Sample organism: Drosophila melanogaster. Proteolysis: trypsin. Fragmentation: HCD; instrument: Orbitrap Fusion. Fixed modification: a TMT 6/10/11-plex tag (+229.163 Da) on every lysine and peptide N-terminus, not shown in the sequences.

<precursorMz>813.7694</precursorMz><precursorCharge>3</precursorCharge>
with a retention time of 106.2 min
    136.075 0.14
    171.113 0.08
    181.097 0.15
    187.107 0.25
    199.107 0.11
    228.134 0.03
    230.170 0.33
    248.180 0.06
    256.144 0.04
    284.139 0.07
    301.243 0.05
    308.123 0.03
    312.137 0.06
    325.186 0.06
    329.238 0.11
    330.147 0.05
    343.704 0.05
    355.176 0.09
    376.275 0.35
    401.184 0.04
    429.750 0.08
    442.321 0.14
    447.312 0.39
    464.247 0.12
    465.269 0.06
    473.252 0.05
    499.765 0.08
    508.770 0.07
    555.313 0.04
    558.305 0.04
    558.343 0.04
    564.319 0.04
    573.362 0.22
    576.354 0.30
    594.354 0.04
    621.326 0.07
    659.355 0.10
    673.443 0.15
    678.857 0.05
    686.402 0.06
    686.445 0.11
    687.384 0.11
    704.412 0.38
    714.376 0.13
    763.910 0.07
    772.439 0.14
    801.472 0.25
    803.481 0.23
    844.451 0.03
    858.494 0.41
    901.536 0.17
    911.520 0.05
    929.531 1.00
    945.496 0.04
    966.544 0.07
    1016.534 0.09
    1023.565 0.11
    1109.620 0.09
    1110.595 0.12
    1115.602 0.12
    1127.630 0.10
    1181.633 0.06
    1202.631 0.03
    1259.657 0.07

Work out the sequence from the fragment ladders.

Since the precursor at m/z 813.7694 has charge 3+, its neutral mass is 2438.286 Da.

The y series is read from the C-terminus and starts from water plus a proton (19.018):
y1 376.275: +357.257 = K(+229.16)
y2 447.312: +71.037 = A
y3 576.354: +129.042 = E
y4 704.412: +128.058 = Q
y5 803.481: +99.069 = V
y6 966.544: +163.063 = Y
y7 1023.565: +57.021 = G
y8 1110.595: +87.030 = S
y9 1181.633: +71.038 = A
Interval from the last y ion to the full peptide (MH+): 1257.66 = a gap of unknown composition

b fragments, read from the N-terminus, starting with one proton (1.007):
b1 329.238: +328.231 = V with the terminal +229.16
b2 442.321: +113.083 = L/I
b3 573.362: +131.041 = M
b4 686.445: +113.083 = L/I
b5 801.472: +115.027 = D
b6 858.494: +57.022 = G
b7 929.531: +71.037 = A
b9 1127.630: +198.099 = a gap that fits P + T (order open)

The complement of y 1181.633 lies 131.04 from b 1127.630: M

The steps fix VLMLDGA{198.099}MASGYVQEAK, where a mass stands for residues that they leave open. L = Leu or Ile.

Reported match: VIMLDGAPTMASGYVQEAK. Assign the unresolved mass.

Gap 198.099 -> PT (198.100)
Total: 2438.295 Da calculated, 2438.286 Da from the precursor.

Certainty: high, 99%
Annotation: 376.275: y1, 447.312: y2, 576.354: y3, 704.412: y4, 803.481: y5, 966.544: y6, 1023.565: y7, 1110.595: y8, 1181.633: y9, 329.238: b1, 442.321: b2, 573.362: b3, 686.445: b4, 801.472: b5, 858.494: b6, 929.531: b7, 1127.630: b9, 558.343: y3-H2O, 686.402: y4-H2O, 687.384: y4-NH3, 343.704: y4-H2O++, 911.520: b7-H2O, 1109.620: b9-H2O, 301.243: a1, 901.536: a7, 171.113: int PT-CO, 181.097: int PT-H2O, 199.107: int PT, 228.134: int VQ, 308.123: int SGY, 312.137: int PTM-H2O, 330.147: int PTM, 401.184: int APTM, 136.075: imm. Y, 230.170: intact tag